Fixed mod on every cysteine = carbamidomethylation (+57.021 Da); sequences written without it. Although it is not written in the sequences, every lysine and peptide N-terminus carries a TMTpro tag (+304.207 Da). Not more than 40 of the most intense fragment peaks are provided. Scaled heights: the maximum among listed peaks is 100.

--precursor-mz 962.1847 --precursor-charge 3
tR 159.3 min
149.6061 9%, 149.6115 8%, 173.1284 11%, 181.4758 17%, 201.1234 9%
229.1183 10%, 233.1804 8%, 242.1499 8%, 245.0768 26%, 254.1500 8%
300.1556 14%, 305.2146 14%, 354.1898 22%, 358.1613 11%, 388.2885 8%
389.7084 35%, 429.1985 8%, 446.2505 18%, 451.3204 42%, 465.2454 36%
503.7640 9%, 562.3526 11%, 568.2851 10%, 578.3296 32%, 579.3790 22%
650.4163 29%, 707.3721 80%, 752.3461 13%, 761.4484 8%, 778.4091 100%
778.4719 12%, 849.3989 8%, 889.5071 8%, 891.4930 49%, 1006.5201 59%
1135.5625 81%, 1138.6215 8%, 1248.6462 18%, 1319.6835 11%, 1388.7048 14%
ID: CIEALDELASLQVTMQQAQK (0.99)
Elemental formula: C111[13C]14H212N28[15N]4O40S2 | Theoretical neutral mass: 2883.5331 Da | Error: -0.3 ppm | Explained intensity: 81% | Bonds covered: 14 of 19 | Measured neutral mass: 2883.532 Da | Residues the ladder does not order: S10-V13, T14-Q16
Peak annotations: 173.1284 internal SL-CO, 201.1234 internal SL, 229.1183 internal LD, 242.1499 internal LQ, 245.0768 internal DE, 300.1556 internal ALD, 305.2146 tag ion, 358.1613 internal LDE, 429.1985 internal EALD, 451.3204 y1, 465.2454 b1, 562.3526 y2-NH3, 578.3296 b2, 579.3790 y2, 650.4163 y3, 707.3721 b3, 761.4484 y4-NH3, 778.4091 b4, 778.4719 y4, 889.5071 y5-NH3, 891.4930 b5, 1006.5201 b6, 1135.5625 b7, 1138.6215 y7, 1248.6462 b8, 1319.6835 b9, 1388.7048 b10-H2O

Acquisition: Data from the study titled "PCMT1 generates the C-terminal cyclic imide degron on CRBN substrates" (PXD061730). Species in the dataset: Homo sapiens and Mus musculus. The sample: run type: fraction series; material: hippocampus; tmt channels: wild type and Crbn knockout mice (4 each); fraction: 14. The protein sample was treated with trypsin for digestion. Run on Orbitrap Eclipse, fragmented with HCD.